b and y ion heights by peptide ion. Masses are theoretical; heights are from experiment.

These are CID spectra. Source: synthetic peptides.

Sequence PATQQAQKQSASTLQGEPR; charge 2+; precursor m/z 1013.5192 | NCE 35
1173.59	100.0 [y_11]
1045.53	96.1 [y_10]
1301.68	77.5 [y_12]
887.46	60.1 [y_8]
1754.87	43.9 [b_17]
929.47	43.2 [y_17 2+]
1429.74	41.2 [y_13]
853.45	40.7 [b_8]
958.50	40.6 [y_9]
1500.78	33.6 [y_14]
964.99	33.3 [y_18 2+]
981.51	24.9 [b_9]
1139.58	24.6 [b_11]
725.36	22.4 [b_7]
800.43	21.2 [y_7]
1568.80	20.8 [b_15]
458.24	20.4 [y_4]
586.29	19.2 [y_5]
699.38	17.2 [y_6]
1628.84	14.9 [y_15]
1440.74	12.3 [b_14]
526.26	12.2 [b_5]
597.30	11.2 [b_6]
1068.54	10.3 [b_10]
1327.66	9.6 [b_13]
398.20	8.5 [b_4]
1226.61	7.9 [b_12]
814.92	6.7 [y_15 2+]
1756.89	6.1 [y_16]
491.26	5.7 [b_9 2+]
878.95	3.9 [y_16 2+]
813.42	3.5 [b_16 2+]
877.94	3.5 [b_17 2+]
587.30	3.3 [y_11 2+]
1625.82	3.1 [b_16]
570.29	3.0 [b_11 2+]
664.33	2.5 [b_13 2+]
715.37	1.8 [y_13 2+]
534.78	1.2 [b_10 2+]
523.27	0.9 [y_10 2+]
1851.92	0.9 [b_18]
720.88	0.8 [b_14 2+]
401.21	0.6 [y_3]

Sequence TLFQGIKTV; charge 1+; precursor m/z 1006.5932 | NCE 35
889.51	100.0 [b_8]
660.37	37.0 [b_6]
792.46	26.4 [y_7]
547.29	15.6 [b_5]
788.47	11.0 [b_7]
517.33	10.6 [y_5]
347.23	7.8 [y_3]
645.39	4.3 [y_6]
490.27	3.5 [b_4]
460.31	3.1 [y_4]
362.21	1.7 [b_3]
905.55	1.1 [y_8]

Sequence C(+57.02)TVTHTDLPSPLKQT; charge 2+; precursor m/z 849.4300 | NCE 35
789.90	100.0 [b_14 2+]
928.42	46.9 [b_8]
883.52	35.7 [y_8]
815.34	34.5 [b_7]
770.44	31.5 [y_7]
1112.50	28.6 [b_10]
586.36	24.4 [y_5]
1322.64	22.0 [b_12]
1099.60	16.5 [y_10]
1450.74	15.2 [b_13]
1236.66	13.8 [y_11]
1337.71	11.7 [y_12]
998.55	9.5 [y_9]
376.22	7.4 [y_3]
661.82	6.3 [b_12 2+]
599.26	6.3 [b_5]
725.87	6.1 [b_13 2+]
700.31	6.0 [b_6]
718.89	5.6 [y_13 2+]
669.36	5.1 [y_12 2+]
673.39	4.9 [y_6]
605.28	4.1 [b_11 2+]
1025.47	3.5 [b_9]
769.41	3.3 [y_14 2+]
1436.77	2.3 [y_13]
462.20	2.0 [b_4]
618.83	1.9 [y_11 2+]
361.15	1.7 [b_3]
489.30	1.5 [y_4]
550.30	1.2 [y_10 2+]
248.12	1.2 [y_2]
262.09	1.0 [b_2]
442.27	1.0 [y_8 2+]
513.24	0.8 [b_9 2+]
1209.56	0.6 [b_11]
556.76	0.4 [b_10 2+]
408.17	0.2 [b_7 2+]
1537.82	0.1 [y_14]

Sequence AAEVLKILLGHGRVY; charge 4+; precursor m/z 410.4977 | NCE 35
499.64	100.0 [y_13 3+]
523.32	81.5 [y_14 3+]
494.27	42.3 [y_4]
456.62	10.3 [y_12 3+]
457.76	3.7 [y_8 2+]
514.31	3.5 [y_9 2+]
634.90	3.0 [y_11 2+]
143.08	2.7 [b_2]
401.22	2.1 [y_7 2+]
401.58	2.1 [b_12 3+]
343.21	2.0 [y_9 3+]
423.60	1.9 [y_11 3+]
578.35	1.8 [y_10 2+]
316.17	1.5 [y_5 2+]
344.68	1.1 [y_6 2+]
684.43	1.0 [y_12 2+]
484.28	0.9 [b_5]
385.90	0.8 [y_10 3+]
371.19	0.6 [b_4]
382.57	0.6 [b_11 3+]
306.69	0.6 [b_6 2+]
688.35	0.6 [y_6]
272.12	0.5 [b_3]
612.37	0.3 [b_6]
631.33	0.3 [y_5]
305.51	0.3 [y_8 3+]
725.46	0.2 [b_7]
486.64	0.1 [b_14 3+]
363.23	0.1 [b_7 2+]
182.08	0.1 [y_1]
211.12	0.1 [y_5 3+]
453.61	0.1 [b_13 3+]
801.44	0.1 [y_7]
281.15	0.1 [y_2]
230.12	0.1 [y_6 3+]
504.83	0.1 [b_10 2+]
838.54	0.1 [b_8]
419.77	0.1 [b_8 2+]
748.95	0.1 [y_13 2+]
784.47	0.1 [y_14 2+]
914.52	0.1 [y_8]
267.82	0.1 [y_7 3+]

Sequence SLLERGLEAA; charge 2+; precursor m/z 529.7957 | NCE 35
485.27	100.0 [b_9 2+]
898.50	57.9 [b_8]
769.46	38.7 [b_7]
858.47	31.2 [y_8]
486.28	30.1 [y_9 2+]
429.74	27.7 [y_8 2+]
449.75	21.4 [b_8 2+]
745.38	18.0 [y_7]
201.12	13.8 [b_2]
161.09	9.2 [y_2]
290.13	9.0 [y_3]
599.35	8.3 [b_5]
314.21	6.9 [b_3]
616.34	6.9 [y_6]
385.23	6.5 [b_7 2+]
460.24	4.1 [y_5]
443.25	3.6 [b_4]
969.54	3.5 [b_9]
656.37	3.5 [b_6]
300.18	1.0 [b_5 2+]
403.22	1.0 [y_4]
373.20	0.2 [y_7 2+]

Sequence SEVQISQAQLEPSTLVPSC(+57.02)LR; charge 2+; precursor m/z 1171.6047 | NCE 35
1129.60	100.0 [y_10]
632.32	92.3 [y_5]
1710.89	51.7 [b_16]
1213.61	35.4 [b_11]
1258.65	28.3 [y_11]
1084.56	17.4 [b_10]
731.39	16.9 [y_6]
1371.73	11.6 [y_12]
1499.79	9.9 [y_13]
1611.82	9.1 [b_15]
1785.92	7.1 [y_16]
1570.83	6.5 [y_14]
844.47	6.1 [y_7]
843.42	6.1 [b_8]
971.48	5.6 [b_9]
945.52	3.4 [y_8]
557.29	2.8 [b_5]
1014.03	2.3 [y_18 2+]
1032.55	1.8 [y_9]
1498.74	1.7 [b_14]
1698.88	1.6 [y_15]
772.38	1.6 [b_7]
1063.57	1.4 [y_19 2+]
1397.69	1.0 [b_13]
535.27	1.0 [y_4]
644.33	0.9 [b_6]
444.21	0.8 [b_4]
1899.00	0.8 [y_17]
1310.66	0.8 [b_12]
448.23	0.7 [y_3]
893.46	0.7 [y_16 2+]
1807.94	0.6 [b_17]
686.37	0.4 [y_12 2+]
1894.98	0.3 [b_18]
950.00	0.2 [y_17 2+]
750.40	0.2 [y_13 2+]
565.31	0.1 [y_10 2+]

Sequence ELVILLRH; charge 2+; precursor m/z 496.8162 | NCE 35
651.43	100.0 [y_5]
538.35	96.4 [y_4]
837.56	82.4 [b_7]
425.26	62.9 [y_3]
375.75	53.0 [y_6 2+]
243.13	43.8 [b_2]
750.50	41.4 [y_6]
342.20	41.3 [b_3]
312.18	30.5 [y_2]
156.08	27.4 [y_1]
455.29	16.4 [b_4]
568.37	14.0 [b_5]
326.22	11.9 [y_5 2+]
681.45	7.8 [b_6]
432.29	6.8 [y_7 2+]
269.68	3.2 [y_4 2+]
419.28	0.5 [b_7 2+]

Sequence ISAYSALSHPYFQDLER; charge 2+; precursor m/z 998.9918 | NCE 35
1067.52	100.0 [y_8]
1291.61	36.9 [y_10]
1204.57	33.9 [y_9]
930.47	19.8 [b_9]
1404.69	10.7 [y_11]
1580.74	8.0 [b_14]
417.25	6.8 [y_3]
781.88	6.7 [y_13 2+]
807.40	5.7 [y_6]
1562.76	5.3 [y_13]
593.29	5.2 [b_6]
970.46	4.8 [y_7]
1475.73	4.3 [y_12]
1190.58	3.1 [b_11]
1337.65	3.1 [b_12]
1822.86	3.0 [b_16]
660.33	2.9 [y_5]
738.37	2.5 [y_12 2+]
532.27	2.3 [y_4]
706.38	2.1 [b_7]
1465.71	2.0 [b_13]
702.85	1.7 [y_11 2+]
793.41	1.3 [b_8]
1693.82	1.0 [b_15]
602.79	0.8 [y_9 2+]
435.22	0.8 [b_4]
304.16	0.8 [y_2]
1027.52	0.7 [b_10]
646.31	0.6 [y_10 2+]
534.26	0.6 [y_8 2+]
522.26	0.5 [b_5]
790.87	0.4 [b_14 2+]
1725.82	0.4 [y_14]
514.26	0.3 [b_10 2+]
595.80	0.3 [b_11 2+]
847.41	0.2 [b_15 2+]
1796.86	0.1 [y_15]
669.33	0.1 [b_12 2+]
465.74	0.1 [b_9 2+]
1883.89	0.1 [y_16]

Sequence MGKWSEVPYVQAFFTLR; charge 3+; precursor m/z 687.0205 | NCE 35
621.34	100.0 [y_10 2+]
818.39	58.0 [b_7]
754.42	32.2 [y_6]
882.48	31.6 [y_7]
589.29	25.0 [b_10 2+]
536.32	24.2 [y_4]
653.32	21.4 [b_11 2+]
762.37	12.8 [b_13 2+]
670.87	10.3 [y_11 2+]
389.25	10.2 [y_3]
539.75	9.4 [b_9 2+]
491.28	9.3 [y_8 2+]
719.32	8.1 [b_6]
683.39	8.0 [y_5]
360.16	7.7 [b_6 2+]
942.97	7.6 [b_16 2+]
1078.50	7.3 [b_9]
835.91	6.6 [b_14 2+]
981.55	6.6 [y_8]
590.28	6.4 [b_5]
1177.57	4.9 [b_10]
441.75	4.2 [y_7 2+]
409.70	3.5 [b_7 2+]
886.43	3.2 [b_15 2+]
1241.67	2.7 [y_10]
964.51	2.7 [y_16 2+]
871.95	2.6 [y_14 2+]
458.22	2.4 [b_8 2+]
288.20	2.3 [y_2]
1144.61	2.3 [y_9]
572.81	2.2 [y_9 2+]
503.24	1.7 [b_4]
317.16	1.3 [b_3]
342.20	1.1 [y_5 2+]
778.91	1.0 [y_13 2+]
915.44	0.9 [b_8]
735.39	0.6 [y_12 2+]
377.72	0.6 [y_6 2+]
1305.63	0.4 [b_11]
1556.81	0.1 [y_13]
1523.74	0.1 [b_13]
1340.74	0.1 [y_11]
195.13	0.1 [y_3 2+]
1376.67	0.1 [b_12]

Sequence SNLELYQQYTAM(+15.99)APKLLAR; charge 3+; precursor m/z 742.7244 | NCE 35
835.44	100.0 [y_14 2+]
891.98	73.7 [y_15 2+]
956.50	66.1 [y_16 2+]
689.88	22.4 [y_12 2+]
753.91	19.1 [y_13 2+]
720.36	10.7 [b_6]
557.29	10.5 [b_5]
625.85	9.8 [y_11 2+]
444.21	7.4 [b_4]
544.32	5.4 [y_10 2+]
315.17	4.6 [b_3]
697.47	4.3 [y_6]
493.79	4.2 [y_9 2+]
848.41	3.8 [b_7]
600.42	3.8 [y_5]
458.28	3.5 [y_8 2+]
768.51	2.9 [y_7]
976.47	2.5 [b_8]
915.54	2.5 [y_8]
1026.53	2.4 [b_18 2+]
986.58	2.1 [y_9]
472.32	1.8 [y_4]
991.01	1.8 [b_17 2+]
359.24	1.8 [y_3]
877.92	1.7 [b_15 2+]
1240.58	1.6 [b_10]
1070.07	1.3 [y_18 2+]
1311.62	1.1 [b_11]
934.47	1.1 [b_16 2+]
1087.63	1.0 [y_10]
1139.54	1.0 [b_9]
1250.69	1.0 [y_11]
349.24	0.8 [y_6 2+]
1458.66	0.6 [b_12]
246.16	0.4 [y_2]
1529.69	0.2 [b_13]
1669.87	0.1 [y_14]
202.08	0.1 [b_2]

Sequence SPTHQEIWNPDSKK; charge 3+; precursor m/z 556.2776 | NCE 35
574.32	100.0 [y_5]
547.26	66.0 [b_9 2+]
793.38	54.7 [b_7]
688.36	49.1 [y_6]
741.87	39.7 [y_12 2+]
691.35	34.5 [y_11 2+]
680.30	31.2 [b_6]
490.24	27.6 [b_8 2+]
874.44	22.8 [y_7]
287.66	16.3 [y_5 2+]
344.68	14.8 [y_6 2+]
494.27	13.4 [y_8 2+]
437.72	12.5 [y_7 2+]
362.24	12.1 [y_3]
397.20	10.5 [b_7 2+]
979.46	10.4 [b_8]
477.27	9.3 [y_4]
1093.51	8.5 [b_9]
340.65	7.5 [b_6 2+]
622.82	6.9 [y_10 2+]
760.86	6.4 [b_13 2+]
653.30	6.2 [b_11 2+]
185.09	4.6 [b_2]
423.20	4.6 [b_4]
790.40	4.3 [y_13 2+]
239.14	2.7 [y_4 2+]
696.81	2.5 [b_12 2+]
551.26	2.3 [b_5]
595.78	2.1 [b_10 2+]
987.53	2.0 [y_8]
276.13	1.7 [b_5 2+]
286.14	1.4 [b_3]
275.21	1.3 [y_2]
212.10	1.0 [b_4 2+]
1116.57	0.6 [y_9]
1244.63	0.5 [y_10]
1392.62	0.3 [b_12]
1305.59	0.2 [b_11]
1190.56	0.1 [b_10]
558.79	0.1 [y_9 2+]

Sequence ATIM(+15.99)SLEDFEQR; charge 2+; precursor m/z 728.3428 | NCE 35
823.36	100.0 [y_6]
1023.47	85.3 [y_8]
642.30	64.9 [y_10 2+]
694.32	58.7 [y_5]
432.22	32.8 [y_3]
633.33	30.7 [b_6]
1170.51	30.5 [y_9]
1024.47	30.0 [b_9]
579.29	27.5 [y_4]
936.44	27.4 [y_7]
585.76	27.0 [y_9 2+]
433.21	20.9 [b_4]
303.18	16.1 [y_2]
1153.51	14.6 [b_10]
762.37	14.3 [b_7]
877.40	12.5 [b_8]
1281.57	9.3 [b_11]
692.82	9.3 [y_11 2+]
520.24	5.7 [b_5]
1283.59	3.9 [y_10]
468.72	2.7 [y_7 2+]
286.18	2.4 [b_3]
412.18	0.1 [y_6 2+]

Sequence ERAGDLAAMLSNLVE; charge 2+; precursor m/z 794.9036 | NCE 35
671.84	100.0 [b_13 2+]
721.38	46.3 [b_14 2+]
1028.52	34.4 [b_10]
915.44	31.0 [b_9]
713.36	28.3 [b_7]
642.32	23.7 [b_6]
615.30	20.0 [b_12 2+]
1342.68	18.9 [b_13]
674.37	15.4 [y_6]
784.39	10.4 [b_8]
414.21	10.1 [b_4]
1229.59	9.5 [b_12]
1115.55	9.2 [b_11]
561.29	8.8 [y_5]
529.24	7.6 [b_5]
876.45	7.5 [y_8]
805.41	6.5 [y_7]
1060.57	4.7 [y_10]
247.13	4.2 [y_2]
360.21	4.0 [y_3]
947.49	3.5 [y_9]
286.15	3.0 [b_2]
474.26	2.5 [y_4]
1303.66	2.0 [y_13]
514.76	2.0 [b_10 2+]
558.28	1.9 [b_11 2+]
357.18	1.9 [b_7 2+]
357.19	1.9 [b_3]
1441.75	1.6 [b_14]
1232.62	1.1 [y_12]
458.22	0.7 [b_9 2+]
1175.60	0.5 [y_11]
1459.76	0.4 [y_14]